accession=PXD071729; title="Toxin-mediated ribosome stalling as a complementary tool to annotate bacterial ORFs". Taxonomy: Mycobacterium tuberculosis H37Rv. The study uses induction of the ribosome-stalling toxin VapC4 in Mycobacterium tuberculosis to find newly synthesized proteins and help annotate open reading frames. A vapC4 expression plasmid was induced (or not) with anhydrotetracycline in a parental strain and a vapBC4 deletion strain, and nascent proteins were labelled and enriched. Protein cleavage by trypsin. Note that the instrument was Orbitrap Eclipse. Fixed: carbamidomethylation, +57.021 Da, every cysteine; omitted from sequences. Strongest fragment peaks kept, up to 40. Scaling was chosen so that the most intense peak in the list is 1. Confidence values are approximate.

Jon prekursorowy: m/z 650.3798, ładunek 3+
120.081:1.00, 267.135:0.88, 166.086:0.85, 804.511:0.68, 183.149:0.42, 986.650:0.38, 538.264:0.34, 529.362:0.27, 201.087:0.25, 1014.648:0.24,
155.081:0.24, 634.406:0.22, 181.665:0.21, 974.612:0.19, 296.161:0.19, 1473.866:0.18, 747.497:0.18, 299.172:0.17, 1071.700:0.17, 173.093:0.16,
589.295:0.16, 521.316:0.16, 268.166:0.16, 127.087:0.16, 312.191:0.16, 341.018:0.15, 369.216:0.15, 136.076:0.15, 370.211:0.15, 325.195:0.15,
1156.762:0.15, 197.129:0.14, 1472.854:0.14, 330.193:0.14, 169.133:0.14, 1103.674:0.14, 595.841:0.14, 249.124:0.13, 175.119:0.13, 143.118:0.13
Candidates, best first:
  EALGQGIPARPVIIGPITF (prob. 0.60)
Identified fragments: [(120.081, "immonium F"), (166.086, "y1+"), (173.093, "a2+"), (201.087, "b2+"), (249.124, "y2-H2O+"), (267.135, "y2+"), (268.166, "GIP internal"), (296.161, "b3-H2O+"), (299.172, "LGQ internal"), (312.191, "PIT internal"), (369.216, "GPIT internal"), (370.211, "ALGQ internal"), (521.316, "PARPV internal"), (538.264, "b6-H2O+"), (634.406, "PARPVI internal"), (1472.854, "b15+"), (1473.866, "b15+ iso1")]